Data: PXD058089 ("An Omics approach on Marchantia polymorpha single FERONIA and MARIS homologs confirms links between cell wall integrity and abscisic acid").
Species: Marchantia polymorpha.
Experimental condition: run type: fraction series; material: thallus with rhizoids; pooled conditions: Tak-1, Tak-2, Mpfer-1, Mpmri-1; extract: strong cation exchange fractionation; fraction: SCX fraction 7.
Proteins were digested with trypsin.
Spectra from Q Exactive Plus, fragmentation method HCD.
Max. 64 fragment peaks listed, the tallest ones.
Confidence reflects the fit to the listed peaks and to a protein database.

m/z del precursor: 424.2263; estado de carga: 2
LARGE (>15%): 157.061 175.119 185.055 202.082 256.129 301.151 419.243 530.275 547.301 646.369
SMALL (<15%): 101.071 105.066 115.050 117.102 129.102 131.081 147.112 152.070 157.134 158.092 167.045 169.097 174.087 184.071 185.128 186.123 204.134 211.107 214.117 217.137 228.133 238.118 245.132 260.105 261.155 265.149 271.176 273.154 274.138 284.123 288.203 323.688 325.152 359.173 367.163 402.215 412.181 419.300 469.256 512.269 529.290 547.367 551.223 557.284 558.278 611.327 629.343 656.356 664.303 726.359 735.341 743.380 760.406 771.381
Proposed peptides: {"SNVQMLR": "99%"}
Mods: none
Monoisotopic mass: 846.4382 Da
Precursor error: -0.1 ppm
Share of listed intensity explained: 74%
Backbone bonds with an ion: 6 of 6
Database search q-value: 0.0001
Protein: Glycosyltransferase (AXG93_2415s1120, A0A176VVU5)
Protein positions: 448-454
Taxon: Marchantia polymorpha
Neutral mass: 846.438 Da
Stretches of unproven order: none
Assignments: y1 (175.12); y2 (288.20); y3 (419.24); y4 (547.30); y5 (646.37); y5(2+) (323.69); y6 (760.41); b2 (202.08); b3 (301.15); y1-17 (158.09); y2-17 (271.18); y3-17 (402.22); y4-18 (529.29); y4-17 (530.28); y5-17 (629.34); y6-17 (743.38); b2-18 (184.07); b2-17 (185.06); b3-17 (284.12); b4-17 (412.18); a2 (174.09); a3 (273.15); int NV-28 (186.12); int NV (214.12); int ML-28 (217.14); int VQ (228.13); int ML (245.13); int QM (260.11); int VQM (359.17); immonium Q (101.07)